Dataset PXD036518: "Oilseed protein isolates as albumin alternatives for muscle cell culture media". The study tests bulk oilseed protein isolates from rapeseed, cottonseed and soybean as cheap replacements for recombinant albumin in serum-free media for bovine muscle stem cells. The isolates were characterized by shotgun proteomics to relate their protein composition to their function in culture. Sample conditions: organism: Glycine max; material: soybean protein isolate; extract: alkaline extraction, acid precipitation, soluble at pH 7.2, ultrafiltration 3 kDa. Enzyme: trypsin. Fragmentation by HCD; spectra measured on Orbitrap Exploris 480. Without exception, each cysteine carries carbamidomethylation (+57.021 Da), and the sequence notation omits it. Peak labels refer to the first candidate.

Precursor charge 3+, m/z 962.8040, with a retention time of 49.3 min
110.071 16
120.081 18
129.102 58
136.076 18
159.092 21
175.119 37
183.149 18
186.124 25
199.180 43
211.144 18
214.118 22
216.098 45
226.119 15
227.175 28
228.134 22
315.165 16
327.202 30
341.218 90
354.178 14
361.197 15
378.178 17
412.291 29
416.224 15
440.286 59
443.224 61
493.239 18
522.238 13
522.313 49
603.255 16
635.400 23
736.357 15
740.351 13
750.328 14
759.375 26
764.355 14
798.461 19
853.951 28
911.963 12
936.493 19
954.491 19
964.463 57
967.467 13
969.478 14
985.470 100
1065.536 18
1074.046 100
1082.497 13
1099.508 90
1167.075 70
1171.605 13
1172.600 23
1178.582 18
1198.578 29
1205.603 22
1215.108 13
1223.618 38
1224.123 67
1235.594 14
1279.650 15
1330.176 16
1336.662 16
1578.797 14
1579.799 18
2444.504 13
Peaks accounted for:
175.12: y1
416.22: y4
759.38: y7
985.47: y9
493.24: y9^2
1099.51: y10
1198.58: y11
1178.58: y21^2
216.10: b2
315.17: b3
1235.59: b11
967.47: y9-H2O
1082.50: y10-NH3
327.20: internal-LVN
136.08: immonium Y
159.09: immonium W
Plausible peptides:
1) SQVSELKYEGNWGPLVNPESQQGSPR [fairly high, 90%]
PTMs: none; Formula: C125H192N36O43; Calculated monoisotopic mass: 2885.3944 Da; Precursor error: -1.5 ppm; Share of listed intensity explained: 27%; Bonds covered: 10 of 25; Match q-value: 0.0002; Protein's organism: Glycine max; Cleavage: one end was not made by the enzyme; Order not shown by the fragments: S1-Q2, S4-E5, L6-N11, W12-L15, P18-E19, S20-Q22, G23-P25